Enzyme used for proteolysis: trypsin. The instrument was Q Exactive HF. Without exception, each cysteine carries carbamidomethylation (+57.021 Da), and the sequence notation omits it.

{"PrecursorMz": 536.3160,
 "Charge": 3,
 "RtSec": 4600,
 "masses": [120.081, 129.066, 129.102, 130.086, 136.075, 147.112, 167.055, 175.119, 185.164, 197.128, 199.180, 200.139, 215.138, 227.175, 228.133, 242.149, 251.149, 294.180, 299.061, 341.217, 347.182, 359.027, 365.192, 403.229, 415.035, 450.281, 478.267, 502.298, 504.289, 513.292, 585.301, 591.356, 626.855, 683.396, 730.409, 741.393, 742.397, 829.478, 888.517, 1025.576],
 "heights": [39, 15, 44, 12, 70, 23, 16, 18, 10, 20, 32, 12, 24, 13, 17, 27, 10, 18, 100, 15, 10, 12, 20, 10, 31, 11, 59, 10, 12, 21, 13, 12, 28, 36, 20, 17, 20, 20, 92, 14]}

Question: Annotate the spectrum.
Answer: 147.112: y1 +K; 294.180: y2 +F; 478.267: y4 +PS; 888.517: y8; 1025.576: y9 +H; 513.292: y9++; 626.855: y11++ +NI; 683.396: y12++ +I; 129.066: b2 +GA; 242.149: b3 +L; 129.102: y1-H2O; 130.086: y1-NH3; 504.289: y9-H2O++; 199.180: int(LI-CO); 200.139: int(IN-CO); 227.175: int(LI); 228.133: int(IN); 251.149: int(IH); 341.217: int(LIN); 365.192: int(NIH); 120.081: Imm-F

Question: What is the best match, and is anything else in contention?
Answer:
  GALINIHPSLLPSFK [near certain, 99%]

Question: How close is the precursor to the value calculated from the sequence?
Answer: The calculated value is m/z 536.3154, and the resulting error is +1.2 ppm.

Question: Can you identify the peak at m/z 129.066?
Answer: At m/z 129.066: b2, corresponding to the first 2 residues (GA), charge 1+.

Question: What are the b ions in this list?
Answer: b2 and b3.

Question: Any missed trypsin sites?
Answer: There are none.